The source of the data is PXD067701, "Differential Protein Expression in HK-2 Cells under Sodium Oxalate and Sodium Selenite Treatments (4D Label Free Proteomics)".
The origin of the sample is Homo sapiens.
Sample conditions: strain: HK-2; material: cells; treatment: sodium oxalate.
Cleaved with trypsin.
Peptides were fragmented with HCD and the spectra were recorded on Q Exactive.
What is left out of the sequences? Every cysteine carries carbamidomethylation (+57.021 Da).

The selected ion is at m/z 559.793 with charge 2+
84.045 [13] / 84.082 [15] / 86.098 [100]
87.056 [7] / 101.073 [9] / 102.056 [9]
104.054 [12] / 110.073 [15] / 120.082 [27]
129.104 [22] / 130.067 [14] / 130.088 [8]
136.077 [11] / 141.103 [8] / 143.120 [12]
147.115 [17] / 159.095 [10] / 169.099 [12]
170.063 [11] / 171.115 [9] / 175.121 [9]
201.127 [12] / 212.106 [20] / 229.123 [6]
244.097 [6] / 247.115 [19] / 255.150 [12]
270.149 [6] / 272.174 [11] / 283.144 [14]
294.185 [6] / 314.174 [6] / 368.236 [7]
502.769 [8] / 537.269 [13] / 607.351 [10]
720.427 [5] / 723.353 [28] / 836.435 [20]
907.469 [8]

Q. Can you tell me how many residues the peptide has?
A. The peptide is 11 residues long.

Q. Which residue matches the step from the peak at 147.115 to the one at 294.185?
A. Gap: 147.070 | Match: phenylalanine (F) | Residue mass: 147.068

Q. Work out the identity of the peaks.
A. 84.082: immonium K-NH3; 86.098: immonium L/I; 87.056: a2; 120.082: immonium F; 129.104: y1-H2O; 130.088: y1-NH3; 141.103: internal PA-CO; 147.115: y1; 159.095: immonium W; 169.099: internal PA; 212.106: b3; 244.097: internal GDA; 255.150: a4; 283.144: b4; 294.185: y2; 502.769: y9 2+; 537.269: y5; 723.353: y6; 836.435: y7; 907.469: y8

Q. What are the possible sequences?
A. GGPALWGDAFK
Confidence: very high

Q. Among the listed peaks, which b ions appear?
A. b3 and b4.